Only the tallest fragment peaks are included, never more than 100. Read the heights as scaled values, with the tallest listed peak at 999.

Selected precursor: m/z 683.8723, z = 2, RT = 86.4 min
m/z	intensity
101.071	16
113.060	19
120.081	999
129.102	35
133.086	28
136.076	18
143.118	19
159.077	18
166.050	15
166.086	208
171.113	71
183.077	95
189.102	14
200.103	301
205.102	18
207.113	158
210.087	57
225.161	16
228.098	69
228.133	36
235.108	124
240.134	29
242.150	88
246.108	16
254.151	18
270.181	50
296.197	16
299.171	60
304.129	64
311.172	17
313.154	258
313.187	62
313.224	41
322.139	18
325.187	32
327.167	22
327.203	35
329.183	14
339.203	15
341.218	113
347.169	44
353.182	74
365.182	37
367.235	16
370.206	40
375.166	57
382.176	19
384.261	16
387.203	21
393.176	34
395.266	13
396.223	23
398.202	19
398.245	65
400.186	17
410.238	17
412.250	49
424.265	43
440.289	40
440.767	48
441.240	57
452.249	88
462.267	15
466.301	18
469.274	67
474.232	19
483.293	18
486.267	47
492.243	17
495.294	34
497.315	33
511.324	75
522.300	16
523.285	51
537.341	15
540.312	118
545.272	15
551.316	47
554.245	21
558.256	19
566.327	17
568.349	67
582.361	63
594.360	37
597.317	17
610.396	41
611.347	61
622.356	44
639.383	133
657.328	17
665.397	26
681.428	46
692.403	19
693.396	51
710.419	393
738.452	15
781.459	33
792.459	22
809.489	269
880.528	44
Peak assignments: y1 at 166.086 | y2 at 313.154 | y3 at 400.186 | y5 at 558.256 | y6 at 657.328 | b2 at 200.103 | b3 at 313.187 | b4 at 370.206 | b5 at 441.240 | b6 at 540.312 | b7 at 639.383 | b8 at 710.419 | b9 at 809.489 | b10 at 880.528 | y3-18 at 382.176 | b2-17 at 183.077 | b4-17 at 353.182 | b6-18 at 522.300 | b6-17 at 523.285 | b7-17 at 622.356 | b8-18 at 692.403 | b8-17 at 693.396 | b9-17 at 792.459 | LG-28 internal at 143.118 | AS internal at 159.077 | LG internal at 171.113 | SF-28 internal at 207.113 | ASS-18 internal at 228.098 | GAV internal at 228.133 | SF internal at 235.108 | QL internal at 242.150 | ASS internal at 246.108 | AVV internal at 270.181 | QLG internal at 299.171 | SSF-18 internal at 304.129 | SSF internal at 322.139 | GAVV internal at 327.203 | AVAS internal at 329.183 | LGAV internal at 341.218 | ASSF internal at 393.176 | imm. Q at 101.071 | imm. F at 120.081
Best hit: AQLGAVVAVASSFF
Confidence: secure
Modified residues: none; Formula: C64H99N15O18; Theoretical neutral mass: 1365.7293 Da; Precursor mass error: +0.6 ppm; Intensity explained: 70%; Protein's organism: Mus musculus; Observed mass: 1365.730 Da; Residues whose order the peaks leave open: A1-Q2

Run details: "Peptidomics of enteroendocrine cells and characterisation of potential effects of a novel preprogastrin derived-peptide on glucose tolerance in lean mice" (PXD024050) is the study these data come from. The material is from Mus musculus. No digest: the peptides were measured without adding a protease. Instrument = Q Exactive.